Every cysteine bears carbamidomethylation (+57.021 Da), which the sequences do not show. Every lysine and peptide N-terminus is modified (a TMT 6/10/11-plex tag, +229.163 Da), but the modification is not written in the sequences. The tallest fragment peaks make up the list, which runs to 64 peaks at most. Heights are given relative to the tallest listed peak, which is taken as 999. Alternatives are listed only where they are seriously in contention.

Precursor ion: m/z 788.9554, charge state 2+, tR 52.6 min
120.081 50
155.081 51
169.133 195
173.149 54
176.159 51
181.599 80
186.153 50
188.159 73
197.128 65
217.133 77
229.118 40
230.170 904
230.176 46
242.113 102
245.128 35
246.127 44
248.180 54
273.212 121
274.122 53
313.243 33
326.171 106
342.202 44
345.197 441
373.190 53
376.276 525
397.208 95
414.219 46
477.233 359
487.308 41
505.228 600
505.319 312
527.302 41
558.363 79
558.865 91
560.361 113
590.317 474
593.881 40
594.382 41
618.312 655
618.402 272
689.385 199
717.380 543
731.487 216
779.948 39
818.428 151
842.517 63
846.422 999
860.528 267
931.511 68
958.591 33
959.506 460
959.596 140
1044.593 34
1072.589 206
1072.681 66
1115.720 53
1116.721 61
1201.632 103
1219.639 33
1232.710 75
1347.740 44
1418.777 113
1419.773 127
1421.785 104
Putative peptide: DCLVELLEK
Confidence in the match: 99%
Modifications: only the fixed ones; Molecular formula: C64[13C]8H123N13[15N]2O21S; Bonds covered: 8 of 8; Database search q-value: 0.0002; Measured neutral mass: 1575.896 Da; Order not shown by the fragments: none
Fragment annotation:
m/z 376.276: y1
m/z 505.319: y2
m/z 618.402: y3
m/z 731.487: y4
m/z 860.528: y5
m/z 959.596: y6
m/z 1072.681: y7
m/z 1232.710: y8
m/z 345.197: b1
m/z 505.228: b2
m/z 618.312: b3
m/z 717.380: b4
m/z 846.422: b5
m/z 959.506: b6
m/z 1072.589: b7
m/z 1201.632: b8
m/z 487.308: y2-H2O
m/z 842.517: y5-H2O
m/z 477.233: a2
m/z 590.317: a3
m/z 689.385: a4
m/z 818.428: a5
m/z 931.511: a6
m/z 1044.593: a7
m/z 779.948: p-H2O^2
m/z 229.118: internal VE
m/z 246.127: internal CL-CO
m/z 274.122: internal CL
m/z 342.202: internal LVE
m/z 373.190: internal CLV
m/z 230.170: cleaved tag

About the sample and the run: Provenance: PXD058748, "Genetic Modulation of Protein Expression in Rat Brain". The sample originates from Rattus norvegicus. Sample conditions: material: whole brain. enzyme=trypsin. Instrument = Orbitrap Fusion; fragmentation = HCD.